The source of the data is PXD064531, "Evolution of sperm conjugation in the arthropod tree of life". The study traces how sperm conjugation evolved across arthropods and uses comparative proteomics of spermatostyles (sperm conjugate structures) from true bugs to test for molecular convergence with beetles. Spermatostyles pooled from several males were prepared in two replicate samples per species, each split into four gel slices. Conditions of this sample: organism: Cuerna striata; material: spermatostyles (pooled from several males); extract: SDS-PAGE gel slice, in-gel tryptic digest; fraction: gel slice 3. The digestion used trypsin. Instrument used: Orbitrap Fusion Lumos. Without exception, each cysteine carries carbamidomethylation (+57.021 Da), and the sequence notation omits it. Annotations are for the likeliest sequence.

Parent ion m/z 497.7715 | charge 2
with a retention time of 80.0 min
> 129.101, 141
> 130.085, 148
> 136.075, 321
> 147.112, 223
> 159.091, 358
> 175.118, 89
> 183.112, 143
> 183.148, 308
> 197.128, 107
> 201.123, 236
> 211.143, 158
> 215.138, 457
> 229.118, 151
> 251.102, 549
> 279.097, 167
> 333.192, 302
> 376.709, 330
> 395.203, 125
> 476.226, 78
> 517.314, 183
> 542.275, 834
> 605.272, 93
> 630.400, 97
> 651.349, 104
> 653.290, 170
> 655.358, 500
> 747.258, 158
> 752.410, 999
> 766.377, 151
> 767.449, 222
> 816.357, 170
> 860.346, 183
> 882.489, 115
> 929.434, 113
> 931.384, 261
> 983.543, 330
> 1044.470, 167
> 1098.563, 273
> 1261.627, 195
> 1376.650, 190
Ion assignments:
175.118,y1 +R
395.203,y3 +YG
542.275,y4 +F
655.358,y5 +L
752.410,y6 +P
376.709,y6++
215.138,a2
136.075,imm Y
Top candidate: EIPLFYGR
How sure: confident
Elemental formula: C48H71N11O12
Theoretical neutral mass: 993.5284 Da
Share of listed intensity explained: 37%
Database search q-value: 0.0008
Neutral mass: 993.528 Da
Order taken from the database: E1-I2, Y6-G7
Probable co-eluting peptide: LDYDTDHIAIWK/3 at m/z 497.25, with y1 147.112, b2 229.118, y2 333.192, y4 517.314, y5 630.400, b7 860.346, y7 882.489, b9 1044.470, y9 1098.563, y10 1261.627, y11 1376.650